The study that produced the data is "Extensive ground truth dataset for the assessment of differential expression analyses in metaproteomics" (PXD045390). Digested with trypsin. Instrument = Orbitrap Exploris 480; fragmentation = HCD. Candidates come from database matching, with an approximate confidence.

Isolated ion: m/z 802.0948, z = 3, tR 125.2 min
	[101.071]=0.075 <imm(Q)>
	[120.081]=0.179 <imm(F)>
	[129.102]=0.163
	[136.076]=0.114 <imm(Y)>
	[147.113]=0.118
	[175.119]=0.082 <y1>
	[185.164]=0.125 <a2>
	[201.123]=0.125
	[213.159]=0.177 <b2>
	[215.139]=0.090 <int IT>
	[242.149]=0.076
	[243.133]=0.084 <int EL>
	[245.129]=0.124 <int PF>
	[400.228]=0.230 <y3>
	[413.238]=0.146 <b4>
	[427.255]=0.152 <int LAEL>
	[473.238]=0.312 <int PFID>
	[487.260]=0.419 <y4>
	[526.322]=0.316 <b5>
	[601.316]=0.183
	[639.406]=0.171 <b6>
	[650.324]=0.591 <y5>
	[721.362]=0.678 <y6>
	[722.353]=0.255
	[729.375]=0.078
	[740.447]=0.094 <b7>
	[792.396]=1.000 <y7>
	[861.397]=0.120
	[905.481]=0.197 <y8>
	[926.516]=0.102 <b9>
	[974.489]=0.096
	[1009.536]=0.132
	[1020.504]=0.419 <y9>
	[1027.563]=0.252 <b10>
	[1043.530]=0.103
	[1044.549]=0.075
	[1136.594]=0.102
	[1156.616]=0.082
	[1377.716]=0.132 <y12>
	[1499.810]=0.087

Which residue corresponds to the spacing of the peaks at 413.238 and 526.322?
Measured gap 113.084 versus residue mass 113.084: a match to leucine or isoleucine (L/I).

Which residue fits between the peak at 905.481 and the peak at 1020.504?
Peak-to-peak difference 115.023; matches aspartate (D), residue mass 115.027.

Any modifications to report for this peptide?
None to report.

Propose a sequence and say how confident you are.
VLAELITGETPFIDIAAYSPQR
ID confidence: 0.99